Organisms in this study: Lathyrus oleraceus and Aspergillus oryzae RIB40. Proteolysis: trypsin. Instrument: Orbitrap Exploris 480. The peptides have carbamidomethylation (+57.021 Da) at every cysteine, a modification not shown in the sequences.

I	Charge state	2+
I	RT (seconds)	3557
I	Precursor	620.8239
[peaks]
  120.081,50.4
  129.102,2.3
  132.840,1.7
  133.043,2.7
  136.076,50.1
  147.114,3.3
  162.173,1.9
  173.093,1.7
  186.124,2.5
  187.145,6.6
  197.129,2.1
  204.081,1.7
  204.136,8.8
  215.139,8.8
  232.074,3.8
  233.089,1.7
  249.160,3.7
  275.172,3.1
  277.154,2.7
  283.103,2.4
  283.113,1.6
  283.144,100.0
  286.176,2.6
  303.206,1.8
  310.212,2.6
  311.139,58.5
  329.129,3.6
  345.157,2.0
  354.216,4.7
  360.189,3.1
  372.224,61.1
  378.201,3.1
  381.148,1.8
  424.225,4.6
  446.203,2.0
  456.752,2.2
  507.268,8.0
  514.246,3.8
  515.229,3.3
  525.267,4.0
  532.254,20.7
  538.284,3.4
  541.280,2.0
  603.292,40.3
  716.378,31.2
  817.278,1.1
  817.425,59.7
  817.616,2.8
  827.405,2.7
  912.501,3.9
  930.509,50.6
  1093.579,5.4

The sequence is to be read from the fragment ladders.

Charge 2+ and m/z 620.8239 put the neutral mass of the precursor at 1239.633 Da.

y ladder as read from the C-terminus, with water plus a proton (19.018) as the base:
y1 147.114: +128.096 = K
y2 204.136: +57.022 = G
y3 275.172: +71.036 = A
y4 372.224: +97.052 = P
y5 532.254: +160.030 = C(+57.02)
y6 603.292: +71.038 = A
y7 716.378: +113.086 = L/I
y8 817.425: +101.047 = T
y9 930.509: +113.084 = L/I
y10 1093.579: +163.070 = Y
Whole peptide (MH+) minus the last y ion: 147.06 = F

b fragments, read from the N-terminus, starting with one proton (1.007):
b2 311.139: +310.132 = tentatively F + Y, order unknown
b3 424.225: +113.086 = L/I
b4 525.267: +101.042 = T

The peptide matched here is FYLTIACPAGK; its mass is calculated as 1239.632 Da. The mass differences alone cannot distinguish L from I.

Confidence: confident, 99%
Assignments:
283.144	a2
372.224	y4
817.425	y8
311.139	b2
930.509	y9
120.081	immonium F
136.076	immonium Y
603.292	y6
716.378	y7
532.254	y5
204.136	y2
215.139	int(LT)
507.268	b4-18
187.145	int(LT-28)
1093.579	y10
354.216	y4-18
424.225	b3
525.267	b4
912.501	y9-18
232.074	int(AC)
249.160	int(YL-28)
329.129	int(ACP)
538.284	y10-18^2
147.114	y1
515.229	y5-17
378.201	int(YLT)
275.172	y3
277.154	int(YL)
133.043	immonium C(cam)
286.176	int(TIA)
186.124	y2-18
129.102	y1-18
456.752	y9-18^2
197.129	int(LT-18)
345.157	int(IAC)
204.081	int(AC-28)